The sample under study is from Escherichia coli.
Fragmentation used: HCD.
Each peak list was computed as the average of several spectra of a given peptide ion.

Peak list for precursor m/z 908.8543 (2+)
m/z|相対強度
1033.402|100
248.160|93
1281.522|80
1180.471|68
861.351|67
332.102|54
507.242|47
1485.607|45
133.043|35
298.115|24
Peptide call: NGC[Carbamidomethyl]GFTFGDGC[Carbamidomethyl]HGSDTK
Certainty: strong, 90%
Theoretical neutral mass: 1815.6941 Da; Matched intensity: 96%; Bonds covered: 7 of 16; Protein: Respiratory nitrate reductase 1 beta chain (narH, P11349); Location: 474-490; Taxon: Escherichia coli; Stretches of unproven order: N1-C3, G4-F5, G8-D9, G10-H12, G13-D15, T16-K17
What each peak is:
  133.043 immonium C(cam)
  248.160 y2
  332.102 b3
  507.242 y5
  861.351 y8
  1033.402 y10
  1180.471 y11
  1281.522 y12
  1485.607 y14